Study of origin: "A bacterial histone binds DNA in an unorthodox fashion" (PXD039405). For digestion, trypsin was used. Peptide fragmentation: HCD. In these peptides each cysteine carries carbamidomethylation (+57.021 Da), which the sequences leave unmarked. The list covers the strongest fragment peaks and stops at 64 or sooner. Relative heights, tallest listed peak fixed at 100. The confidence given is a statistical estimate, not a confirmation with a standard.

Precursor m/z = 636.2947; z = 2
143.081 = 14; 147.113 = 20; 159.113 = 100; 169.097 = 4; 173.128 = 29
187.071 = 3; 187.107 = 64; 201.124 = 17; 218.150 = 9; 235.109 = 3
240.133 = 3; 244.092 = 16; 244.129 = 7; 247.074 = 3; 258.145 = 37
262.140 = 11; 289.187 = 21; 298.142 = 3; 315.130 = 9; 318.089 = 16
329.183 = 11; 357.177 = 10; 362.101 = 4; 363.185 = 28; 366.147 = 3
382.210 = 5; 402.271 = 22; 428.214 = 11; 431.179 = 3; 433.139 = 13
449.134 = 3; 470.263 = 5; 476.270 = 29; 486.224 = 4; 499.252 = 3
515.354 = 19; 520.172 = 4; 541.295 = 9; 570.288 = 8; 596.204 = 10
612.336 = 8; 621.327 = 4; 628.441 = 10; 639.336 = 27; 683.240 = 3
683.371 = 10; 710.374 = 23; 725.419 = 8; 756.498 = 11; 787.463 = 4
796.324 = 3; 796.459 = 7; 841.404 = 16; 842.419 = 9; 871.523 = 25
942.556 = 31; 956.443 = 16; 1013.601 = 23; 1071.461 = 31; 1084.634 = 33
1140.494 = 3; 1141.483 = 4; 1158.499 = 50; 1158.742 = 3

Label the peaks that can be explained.
y1 +K 147.113; y2 +D 262.140; y3 +T 363.185; y4 +L 476.270; y5 +Y 639.336; y6 +A 710.374; y7 +M 841.404; y8 +D 956.443; y9 +D 1071.461; y10 +S 1158.499; b2 +IS 201.124; b4 +DD 431.179; b7 +MAY 796.324; y2-H2O 244.129; y5-H2O 621.327; y10-H2O 1140.494; y10-NH3 1141.483; b3-H2O 298.142; a2 173.128; DDM internal 362.101; MAY internal 366.147; DDMA internal 433.139; SDDM internal 449.134

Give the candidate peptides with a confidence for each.
ISDDMAYLTDK
Confidence: 99%

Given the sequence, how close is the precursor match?
Theoretical m/z 636.2948; mass error -0.2 ppm.

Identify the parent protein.
Organic solvent ABC transporter substrate-binding protein (B9G79_00645, A0A1Z3N3Y3, Bdellovibrio bacteriovorus), residues 206 to 216.

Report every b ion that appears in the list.
b2, b4 and b7.

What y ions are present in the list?
y1, y2, y3, y4, y5, y6, y7, y8, y9 and y10.